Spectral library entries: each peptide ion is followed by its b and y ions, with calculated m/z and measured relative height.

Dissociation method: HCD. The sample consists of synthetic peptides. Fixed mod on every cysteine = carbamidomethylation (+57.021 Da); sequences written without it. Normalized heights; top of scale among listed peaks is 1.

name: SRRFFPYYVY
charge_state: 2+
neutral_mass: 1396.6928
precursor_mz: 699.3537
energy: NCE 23
mz: [1117.5577,851.3974,704.3290,694.3784,608.8167,559.2825,547.3099,477.7509,400.2415,281.1496,182.0812]
intensity: [0.05,0.05,0.11,0.12,1.00,0.26,0.06,0.07,0.06,0.13,0.14]
ann: ["b8","y6","y5","b5","b9++","b8++","b4","b7++","b3","y2","y1"]

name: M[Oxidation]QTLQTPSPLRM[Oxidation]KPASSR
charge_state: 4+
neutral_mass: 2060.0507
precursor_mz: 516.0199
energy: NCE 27
mz: [786.4197,722.3904,719.3392,671.8666,638.6790,623.3403,618.2916,595.9929,579.8242,562.3103,524.6156,517.2729,515.6023,490.2330,481.9294,448.2469,420.2201,386.8853,377.1489,349.1830,276.1013,259.1401]
intensity: [0.09,0.19,0.06,1.00,0.03,0.13,0.16,0.22,0.27,0.08,0.07,0.14,0.07,0.09,0.16,0.43,0.02,0.05,0.07,0.02,0.15,0.09]
ann: ["y14++","y13++","b6","y12++","y17+++","y11++","b5","y16+++","y10++","y15+++","y14+++","y5","b13+++","b4","y13+++","y12+++","y4","y10+++","b3","y3","b2","y5++"]

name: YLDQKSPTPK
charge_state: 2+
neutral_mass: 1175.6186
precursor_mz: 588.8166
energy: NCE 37
mz: [1013.5626,933.4677,900.4785,832.4199,785.4516,735.3672,657.3930,648.3351,529.2980,520.2402,507.2849,450.7429,442.2660,393.2294,392.1816,345.2133,277.1547,244.1656,147.1128]
intensity: [0.07,0.04,0.60,0.02,0.17,0.14,0.21,0.04,0.38,0.06,0.08,0.10,0.21,0.03,0.12,0.07,0.24,1.00,0.17]
ann: ["y9","b8","y8","b7","y7","b6","y6","b5","y5","b4","y9++","y8++","y4","y7++","b3","y3","b2","y2","y1"]

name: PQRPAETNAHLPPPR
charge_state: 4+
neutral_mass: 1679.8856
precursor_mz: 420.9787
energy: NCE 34
mz: [965.4799,894.4428,780.3999,716.4202,679.3522,579.3613,551.7731,550.3096,483.2436,466.2773,451.2538,447.7250,390.7036,382.2197,369.2245,368.1844,340.1797,272.1717,240.1399,233.6423,226.1186,185.1159,175.1190]
intensity: [0.24,0.10,0.06,0.01,0.06,0.11,0.06,0.02,0.17,1.00,0.01,0.35,0.05,0.05,0.29,0.04,0.04,0.12,0.04,0.19,0.04,0.02,0.16]
ann: ["b9","b8","b7","y6","b6","y5","b10++","b5","b9++","y4","y8++","b8++","b7++","b3","y3","b10+++","b6++","y2","b4++","y4++","b2","y3++","y1"]